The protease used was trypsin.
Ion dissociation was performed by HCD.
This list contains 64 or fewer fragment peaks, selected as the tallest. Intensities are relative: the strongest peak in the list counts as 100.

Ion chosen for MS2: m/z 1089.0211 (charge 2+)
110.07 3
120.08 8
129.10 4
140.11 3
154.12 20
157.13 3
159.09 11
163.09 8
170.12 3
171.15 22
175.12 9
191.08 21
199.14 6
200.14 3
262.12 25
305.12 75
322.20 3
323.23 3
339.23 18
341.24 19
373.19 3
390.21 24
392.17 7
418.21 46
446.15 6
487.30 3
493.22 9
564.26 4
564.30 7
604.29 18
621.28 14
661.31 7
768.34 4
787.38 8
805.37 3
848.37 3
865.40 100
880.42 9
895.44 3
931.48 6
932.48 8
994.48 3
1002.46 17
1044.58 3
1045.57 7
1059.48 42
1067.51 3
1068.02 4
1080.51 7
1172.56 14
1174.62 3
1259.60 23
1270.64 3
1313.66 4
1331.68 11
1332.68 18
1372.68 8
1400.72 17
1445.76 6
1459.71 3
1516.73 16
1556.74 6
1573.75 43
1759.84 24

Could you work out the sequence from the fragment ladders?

The precursor's neutral mass is 2176.028 Da, given m/z 1089.0211 and charge 2+.

With water plus a proton (19.018) as the starting point, the y ladder from the C-terminus reads:
y1 175.12: +156.10 = R
y3 392.17: +217.05 = a gap that fits C(+57.02) + G (order open)
y4 493.22: +101.05 = T
y5 564.26: +71.04 = A
y6 621.28: +57.02 = G
y7 768.34: +147.06 = F
y8 865.40: +97.06 = P
y9 1002.46: +137.06 = H
y10 1059.48: +57.02 = G
y11 1172.56: +113.08 = L/I
y12 1259.60: +87.04 = S
y13 1372.68: +113.08 = L/I
y14 1459.71: +87.03 = S
y15 1516.73: +57.02 = G
y16 1573.75: +57.02 = G
y17 1759.84: +186.09 = W
Interval from the last y ion to the full peptide (MH+): 417.19 = a gap, left open

Take a proton (1.007) as the start and read the b series from the N-terminus:
b1 191.08: +190.07 = F with the terminal +43.01
b2 305.12: +114.04 = N
b3 418.21: +113.09 = L/I
b4 604.29: +186.08 = W
b5 661.31: +57.02 = G
b7 805.37: +144.06 = a gap that fits G + S (order open)

That gives (carb)-FNLWGGSLSLGHPFGAT<gap 217.05>R; these steps do not settle the rest. Each L may be isoleucine.

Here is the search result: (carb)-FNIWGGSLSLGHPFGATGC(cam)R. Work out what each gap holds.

- GC(cam): calculated 217.052, observed 217.05
Peptide mass: 2176.027 Da (calculated).

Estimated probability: 90%
Matched peaks:
ion	m/z
immonium H	110.07
immonium F	120.08
immonium W	159.09
a1	163.09
y1	175.12
b1	191.08
b2	305.12
internal PFGA	373.19
a3	390.21
y3	392.17
b3	418.21
y4	493.22
y5	564.26
b4	604.29
y6	621.28
b5	661.31
y7	768.34
y16^2	787.38
b7	805.37
y8-NH3	848.37
y8	865.40
y17^2	880.42
y9	1002.46
y10	1059.48
p-NH3^2	1080.51
y11	1172.56
y12	1259.60
y13	1372.68
y14	1459.71
y15	1516.73
y16	1573.75
y17	1759.84